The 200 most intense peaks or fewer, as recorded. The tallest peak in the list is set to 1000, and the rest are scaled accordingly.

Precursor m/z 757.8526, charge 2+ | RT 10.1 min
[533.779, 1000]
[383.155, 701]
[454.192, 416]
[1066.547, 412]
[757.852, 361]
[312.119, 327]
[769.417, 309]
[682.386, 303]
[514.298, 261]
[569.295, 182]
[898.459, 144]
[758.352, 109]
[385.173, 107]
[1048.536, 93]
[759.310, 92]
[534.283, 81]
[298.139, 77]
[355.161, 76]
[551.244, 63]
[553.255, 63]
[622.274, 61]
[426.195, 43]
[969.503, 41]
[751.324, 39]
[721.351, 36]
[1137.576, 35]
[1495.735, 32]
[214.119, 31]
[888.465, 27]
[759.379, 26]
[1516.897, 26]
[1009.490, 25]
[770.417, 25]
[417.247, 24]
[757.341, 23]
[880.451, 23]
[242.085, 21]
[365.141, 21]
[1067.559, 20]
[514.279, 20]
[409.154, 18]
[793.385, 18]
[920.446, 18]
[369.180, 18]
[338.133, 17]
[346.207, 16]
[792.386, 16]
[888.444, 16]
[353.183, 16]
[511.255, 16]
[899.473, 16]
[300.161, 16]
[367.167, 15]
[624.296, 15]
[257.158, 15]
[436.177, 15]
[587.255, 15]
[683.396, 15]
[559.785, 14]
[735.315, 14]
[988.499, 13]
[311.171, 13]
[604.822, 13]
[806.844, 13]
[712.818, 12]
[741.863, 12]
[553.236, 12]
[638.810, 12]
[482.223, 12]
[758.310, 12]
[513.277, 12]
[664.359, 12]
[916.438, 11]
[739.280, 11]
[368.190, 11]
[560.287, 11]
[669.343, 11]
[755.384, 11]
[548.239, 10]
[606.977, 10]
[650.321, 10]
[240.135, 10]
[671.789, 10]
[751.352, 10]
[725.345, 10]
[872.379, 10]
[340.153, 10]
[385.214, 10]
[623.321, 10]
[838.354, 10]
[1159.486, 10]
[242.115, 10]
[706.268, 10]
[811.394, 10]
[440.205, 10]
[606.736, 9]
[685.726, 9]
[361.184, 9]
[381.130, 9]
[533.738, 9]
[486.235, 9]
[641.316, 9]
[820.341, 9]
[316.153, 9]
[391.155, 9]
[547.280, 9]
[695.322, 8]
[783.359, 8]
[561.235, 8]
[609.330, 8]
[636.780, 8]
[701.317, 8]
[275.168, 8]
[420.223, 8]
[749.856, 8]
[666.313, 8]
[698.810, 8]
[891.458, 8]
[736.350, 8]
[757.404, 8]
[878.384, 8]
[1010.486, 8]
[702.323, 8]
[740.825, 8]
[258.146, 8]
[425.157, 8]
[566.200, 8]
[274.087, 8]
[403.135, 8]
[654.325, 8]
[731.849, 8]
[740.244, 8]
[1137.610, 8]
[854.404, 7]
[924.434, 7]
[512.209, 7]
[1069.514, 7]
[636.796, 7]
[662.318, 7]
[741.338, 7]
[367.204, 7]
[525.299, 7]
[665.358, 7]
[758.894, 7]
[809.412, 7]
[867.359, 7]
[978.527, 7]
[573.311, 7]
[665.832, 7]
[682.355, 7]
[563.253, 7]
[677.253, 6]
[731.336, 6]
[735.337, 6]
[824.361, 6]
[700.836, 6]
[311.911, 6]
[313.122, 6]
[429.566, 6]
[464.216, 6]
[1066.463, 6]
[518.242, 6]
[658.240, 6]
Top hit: PAESPAPAAQKC[+57.0215]C[+57.0215]K (75%); something unlisted (25%)
Fragment annotation: 298.139 is b3; 367.167 is b4-H2O; 385.173 is b4; 464.216 is b5-H2O; 482.223 is b5; 553.255 is b6; 650.321 is b7; 721.351 is b8; 757.852 is precursor++; 758.352 is precursor++ isotope; 792.386 is b9; 920.446 is b10; 1048.536 is b11

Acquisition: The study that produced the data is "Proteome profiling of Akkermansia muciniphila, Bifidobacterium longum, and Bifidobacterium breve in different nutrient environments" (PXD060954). The sample is from Akkermansia muciniphila ATCC BAA-835. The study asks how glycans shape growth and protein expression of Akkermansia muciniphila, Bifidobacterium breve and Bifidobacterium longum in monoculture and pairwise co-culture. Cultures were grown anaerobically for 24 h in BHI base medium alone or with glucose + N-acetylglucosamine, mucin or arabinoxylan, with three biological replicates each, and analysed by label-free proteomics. Enzyme used for proteolysis: trypsin. What were the spectra measured on? timsTOF Pro.